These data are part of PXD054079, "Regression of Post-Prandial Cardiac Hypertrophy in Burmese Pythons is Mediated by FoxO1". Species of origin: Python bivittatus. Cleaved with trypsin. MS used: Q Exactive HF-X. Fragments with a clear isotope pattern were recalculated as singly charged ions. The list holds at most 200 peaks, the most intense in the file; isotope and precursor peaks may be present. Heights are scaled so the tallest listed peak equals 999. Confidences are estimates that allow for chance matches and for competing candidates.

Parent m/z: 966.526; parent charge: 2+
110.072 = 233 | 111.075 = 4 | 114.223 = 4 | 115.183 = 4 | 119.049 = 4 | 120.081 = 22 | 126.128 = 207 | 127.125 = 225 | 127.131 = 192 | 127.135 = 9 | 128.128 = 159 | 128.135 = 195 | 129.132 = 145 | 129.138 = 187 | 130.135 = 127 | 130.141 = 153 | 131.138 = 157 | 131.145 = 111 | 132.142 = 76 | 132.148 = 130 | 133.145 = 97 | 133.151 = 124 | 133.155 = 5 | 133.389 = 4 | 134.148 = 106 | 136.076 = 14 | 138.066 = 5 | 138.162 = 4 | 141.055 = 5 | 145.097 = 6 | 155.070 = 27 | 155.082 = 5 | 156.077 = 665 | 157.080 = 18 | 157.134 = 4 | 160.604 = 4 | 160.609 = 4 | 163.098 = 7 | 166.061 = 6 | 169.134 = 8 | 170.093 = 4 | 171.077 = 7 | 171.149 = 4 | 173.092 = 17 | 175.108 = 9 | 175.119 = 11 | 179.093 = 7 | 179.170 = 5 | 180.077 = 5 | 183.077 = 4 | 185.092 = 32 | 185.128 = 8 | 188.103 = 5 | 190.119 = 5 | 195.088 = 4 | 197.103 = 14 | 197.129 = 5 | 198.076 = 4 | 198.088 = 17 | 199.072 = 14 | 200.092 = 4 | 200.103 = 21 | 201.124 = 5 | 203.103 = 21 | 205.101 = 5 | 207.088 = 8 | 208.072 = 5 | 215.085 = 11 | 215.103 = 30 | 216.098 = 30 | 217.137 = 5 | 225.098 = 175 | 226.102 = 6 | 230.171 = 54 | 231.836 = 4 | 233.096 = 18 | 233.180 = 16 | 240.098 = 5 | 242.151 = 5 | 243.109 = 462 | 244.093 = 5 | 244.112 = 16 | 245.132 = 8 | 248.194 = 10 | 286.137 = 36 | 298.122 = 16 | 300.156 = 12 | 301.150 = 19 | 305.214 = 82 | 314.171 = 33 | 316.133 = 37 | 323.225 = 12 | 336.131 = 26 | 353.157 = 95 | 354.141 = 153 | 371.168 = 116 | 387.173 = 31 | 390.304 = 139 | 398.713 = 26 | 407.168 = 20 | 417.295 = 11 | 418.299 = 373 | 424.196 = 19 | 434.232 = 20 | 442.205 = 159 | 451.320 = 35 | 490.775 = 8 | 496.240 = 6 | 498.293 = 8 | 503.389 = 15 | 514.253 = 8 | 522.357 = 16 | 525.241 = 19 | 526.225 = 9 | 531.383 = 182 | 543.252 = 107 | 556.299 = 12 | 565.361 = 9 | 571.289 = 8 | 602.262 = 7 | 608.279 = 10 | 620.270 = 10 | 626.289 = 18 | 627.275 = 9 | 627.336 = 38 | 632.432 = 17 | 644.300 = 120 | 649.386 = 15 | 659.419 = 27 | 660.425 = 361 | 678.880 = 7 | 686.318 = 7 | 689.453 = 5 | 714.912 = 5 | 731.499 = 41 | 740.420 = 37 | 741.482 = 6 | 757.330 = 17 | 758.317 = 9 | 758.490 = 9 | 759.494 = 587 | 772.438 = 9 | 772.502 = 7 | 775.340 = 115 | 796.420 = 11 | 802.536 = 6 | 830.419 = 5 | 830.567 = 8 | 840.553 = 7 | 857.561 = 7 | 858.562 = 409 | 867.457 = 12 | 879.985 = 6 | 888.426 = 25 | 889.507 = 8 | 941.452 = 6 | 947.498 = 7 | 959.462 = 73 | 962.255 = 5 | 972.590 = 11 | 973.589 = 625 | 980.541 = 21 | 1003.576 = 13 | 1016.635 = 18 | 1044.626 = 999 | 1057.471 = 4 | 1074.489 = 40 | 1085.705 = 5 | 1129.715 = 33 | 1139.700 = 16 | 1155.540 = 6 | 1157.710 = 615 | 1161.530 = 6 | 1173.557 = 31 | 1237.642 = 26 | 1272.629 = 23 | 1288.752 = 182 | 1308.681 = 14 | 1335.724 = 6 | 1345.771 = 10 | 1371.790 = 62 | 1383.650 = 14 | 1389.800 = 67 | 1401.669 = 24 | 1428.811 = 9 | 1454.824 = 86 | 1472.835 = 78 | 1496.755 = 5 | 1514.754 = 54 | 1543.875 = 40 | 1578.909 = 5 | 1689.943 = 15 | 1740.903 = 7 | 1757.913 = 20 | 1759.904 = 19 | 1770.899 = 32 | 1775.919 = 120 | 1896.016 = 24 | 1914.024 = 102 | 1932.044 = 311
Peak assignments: 110.072 -> H immonium, 111.075 -> H immonium isotope, 126.128 -> reporter ion, 127.125 -> reporter ion, 127.131 -> reporter ion, 127.135 -> reporter ion, 128.128 -> reporter ion, 128.135 -> reporter ion, 129.132 -> reporter ion, 129.138 -> reporter ion, 130.135 -> reporter ion, 130.141 -> reporter ion, 131.138 -> reporter ion, 131.145 -> reporter ion, 132.142 -> reporter ion, 132.148 -> reporter ion, 133.145 -> reporter ion, 133.151 -> reporter ion, 133.155 -> reporter ion, 134.148 -> reporter ion, 138.066 -> y1-H2O, 145.097 -> TA-CO internal, 155.082 -> TA-H2O internal, 156.077 -> y1, 157.080 -> y1 isotope, 157.134 -> AI-CO internal, 173.092 -> TA internal, 175.108 -> TT-CO internal, 185.092 -> TT-H2O internal, 185.128 -> AI internal, 188.103 -> QS-CO internal, 198.088 -> QS-H2O internal, 200.103 -> AQ internal, 203.103 -> TT internal, 205.101 -> MT-CO internal, 215.085 -> MT-H2O internal, 215.103 -> VD internal, 216.098 -> QS internal, 217.137 -> IM-CO internal, 225.098 -> y2-H2O, 226.102 -> y2-H2O isotope, 233.096 -> MT internal, 243.109 -> y2, 244.112 -> y2 isotope, 245.132 -> IM internal, 300.156 -> DAI internal, 301.150 -> TAQ internal, 305.214 -> tag ion, 314.171 -> VVD internal, 353.157 -> y3-H2O, 354.141 -> y3-NH3, 371.168 -> y3, 390.304 -> a1, 418.299 -> b1, 424.196 -> y4-H2O, 442.205 -> y4, 503.389 -> a2, 525.241 -> y5-H2O, 526.225 -> y5-NH3, 531.383 -> b2, 543.252 -> y5, 626.289 -> y6-H2O, 627.275 -> y6-NH3, 632.432 -> a3, 644.300 -> y6, 660.425 -> b3, 731.499 -> a4, 741.482 -> b4-H2O, 757.330 -> y7-H2O, 758.317 -> y7-NH3, 759.494 -> b4, 775.340 -> y7, 830.567 -> a5, 840.553 -> b5-H2O, 858.562 -> b5, 888.426 -> y8, 941.452 -> y9-H2O, 959.462 -> y9, 973.589 -> b6, 1016.635 -> a7, 1044.626 -> b7, 1057.471 -> y10-NH3, 1074.489 -> y10, 1129.715 -> a8, 1139.700 -> b8-H2O, 1155.540 -> y11-H2O, 1157.710 -> b8, 1173.557 -> y11, 1272.629 -> y12, 1288.752 -> b9, 1371.790 -> b10-H2O, 1383.650 -> y13-H2O, 1389.800 -> b10, 1401.669 -> y13, 1472.835 -> b11-H2O, 1496.755 -> y14-H2O, 1514.754 -> y14, 1543.875 -> b12-H2O, 1689.943 -> b13, 1932.044 -> prec
Leading candidate: [+304.2071]-IIEVVDAIMTTAQSH
Confidence in the match: 0.99
Calculated monoisotopic mass: 1931.0359 Da
Bond coverage: 14 of 14
Protein match: ATP-dependent 6-phosphofructokinase (PFKP, A0A9F2PLJ8)
Location: 184-198
Protein's organism: Python bivittatus
Measured neutral mass: 1931.037 Da
Peptide ends: one end was not made by the enzyme